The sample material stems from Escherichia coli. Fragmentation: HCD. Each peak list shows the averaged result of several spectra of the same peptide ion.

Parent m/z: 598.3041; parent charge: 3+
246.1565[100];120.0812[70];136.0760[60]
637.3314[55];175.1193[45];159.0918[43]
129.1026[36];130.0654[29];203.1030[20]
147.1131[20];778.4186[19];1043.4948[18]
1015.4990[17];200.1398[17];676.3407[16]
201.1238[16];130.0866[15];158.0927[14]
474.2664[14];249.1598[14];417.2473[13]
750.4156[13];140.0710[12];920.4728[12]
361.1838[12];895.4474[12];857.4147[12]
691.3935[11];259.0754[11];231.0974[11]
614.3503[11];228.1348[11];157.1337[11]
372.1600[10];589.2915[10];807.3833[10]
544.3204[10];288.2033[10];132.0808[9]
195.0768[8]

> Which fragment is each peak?
136.0760 [imm. Y], 158.0927 [y(1)-NH3], 159.0918 [imm. W], 175.1193 [y(1)], 203.1030 [a(2)], 231.0974 [b(2)], 246.1565 [y(2)], 361.1838 [y(3)], 474.2664 [y(4)], 637.3314 [y(5)], 750.4156 [y(6)], 857.4147 [b(8)], 1015.4990 [a(9)], 1043.4948 [b(9)]

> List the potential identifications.
TENARPTSWIYIDAR
P(correct): 0.99
Close rivals: none found

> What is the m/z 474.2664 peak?
The peak at m/z 474.2664 comes from y(4), that is, the last 4 residues (IDAR), charge 1+.

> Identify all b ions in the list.
b2, b8 and b9.

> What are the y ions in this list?
y1, y2, y3, y4, y5 and y6.